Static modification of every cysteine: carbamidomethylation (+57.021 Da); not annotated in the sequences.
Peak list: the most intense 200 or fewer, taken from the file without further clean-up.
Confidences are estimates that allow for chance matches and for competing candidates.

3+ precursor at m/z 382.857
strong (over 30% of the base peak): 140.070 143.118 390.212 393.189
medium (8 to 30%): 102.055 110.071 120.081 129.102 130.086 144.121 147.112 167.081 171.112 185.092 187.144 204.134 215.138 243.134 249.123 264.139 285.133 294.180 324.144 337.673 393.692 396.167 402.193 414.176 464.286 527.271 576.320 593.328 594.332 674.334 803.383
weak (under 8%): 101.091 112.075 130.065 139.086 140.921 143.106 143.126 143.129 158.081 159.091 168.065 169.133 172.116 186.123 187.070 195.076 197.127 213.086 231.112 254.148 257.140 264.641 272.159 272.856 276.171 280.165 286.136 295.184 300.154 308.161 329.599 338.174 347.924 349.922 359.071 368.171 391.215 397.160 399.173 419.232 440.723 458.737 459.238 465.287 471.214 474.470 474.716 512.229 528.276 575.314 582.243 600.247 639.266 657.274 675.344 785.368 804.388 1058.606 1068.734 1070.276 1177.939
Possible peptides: {"ETLEFHWGK": 0.99}
Modified residues: none
Molecular formula: C54H75N13O15
Matched intensity: 45%
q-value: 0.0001
Labelled peaks: 102.055 a1; 110.071 H immonium; 120.081 F immonium; 129.102 y1-H2O; 130.086 y1-NH3; 147.112 y1; 159.091 W immonium; 186.123 y2-H2O; 204.134 y2; 213.086 b2-H2O; 264.139 y4^2; 264.641 y4^2 13C; 337.673 y5^2; 338.174 y5^2 13C; 390.212 y3; 391.215 y3 13C; 393.189 y6-H2O^2; 393.692 y6-H2O^2 13C; 396.167 internal-EFH-H2O; 402.193 y6^2; 414.176 internal-EFH; 458.737 y7^2; 459.238 y7^2 13C; 471.214 internal-FHW; 527.271 y4; 528.276 y4 13C; 674.334 y5; 675.344 y5 13C; 785.368 y6-H2O; 803.383 y6; 804.388 y6 13C

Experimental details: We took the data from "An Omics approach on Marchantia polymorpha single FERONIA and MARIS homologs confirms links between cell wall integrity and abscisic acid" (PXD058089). The biological material was derived from Marchantia polymorpha. Sample conditions: run type: fraction series; material: thallus with rhizoids; pooled conditions: Tak-1, Tak-2, Mpfer-1, Mpmri-1; extract: strong cation exchange fractionation; fraction: SCX fraction 8. Peptides were produced with trypsin as the protease. Instrument: Q Exactive Plus, HCD.